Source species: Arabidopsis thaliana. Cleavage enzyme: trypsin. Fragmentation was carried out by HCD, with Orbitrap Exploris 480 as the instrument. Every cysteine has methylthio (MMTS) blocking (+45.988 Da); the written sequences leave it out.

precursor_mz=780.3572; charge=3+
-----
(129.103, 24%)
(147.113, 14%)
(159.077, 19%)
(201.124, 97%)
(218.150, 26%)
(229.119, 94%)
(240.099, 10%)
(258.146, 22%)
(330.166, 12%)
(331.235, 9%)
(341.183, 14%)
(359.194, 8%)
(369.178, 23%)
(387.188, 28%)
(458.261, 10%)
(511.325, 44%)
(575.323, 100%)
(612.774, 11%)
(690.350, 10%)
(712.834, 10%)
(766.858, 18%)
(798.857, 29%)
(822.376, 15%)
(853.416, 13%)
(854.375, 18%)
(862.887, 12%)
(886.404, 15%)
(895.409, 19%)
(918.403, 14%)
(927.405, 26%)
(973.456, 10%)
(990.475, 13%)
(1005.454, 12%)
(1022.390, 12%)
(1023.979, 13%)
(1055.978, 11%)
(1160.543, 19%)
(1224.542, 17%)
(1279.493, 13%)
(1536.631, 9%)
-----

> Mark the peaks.
| m/z | ion |
|---|---|
| 147.113 | y(1) +K |
| 218.150 | y(2) +A |
| 331.235 | y(3) +I |
| 575.323 | y(5) +PM(ox) |
| 690.350 | y(6) +D |
| 853.416 | y(7) +Y |
| 990.475 | y(8) +H |
| 1224.542 | y(10) +SM(ox) |
| 612.774 | y(10)(2+) |
| 712.834 | y(12)(2+) +TV |
| 798.857 | y(14)(2+) +GD |
| 862.887 | y(15)(2+) +Q |
| 927.405 | y(16)(2+) +E |
| 1005.454 | y(18)(2+) +GV |
| 1055.978 | y(19)(2+) +T |
| 229.119 | b(2) +VE |
| 330.166 | b(3) +T |
| 387.188 | b(4) +G |
| 129.103 | y(1)-18 |
| 511.325 | y(5)-64 |
| 973.456 | y(8)-17 |
| 1160.543 | y(10)-64 |
| 766.858 | y(14)-64(2+) |
| 854.375 | y(15)-17(2+) |
| 895.409 | y(16)-64(2+) |
| 918.403 | y(16)-18(2+) |
| 1023.979 | y(19)-64(2+) |
| 369.178 | b(4)-18 |
| 201.124 | a(2) |
| 359.194 | a(4) |
| 159.077 | int. TG |
| 258.146 | int. TGV |

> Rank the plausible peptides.
VETGVEQGDTVSM(ox)HYDPM(ox)IAK, 0.99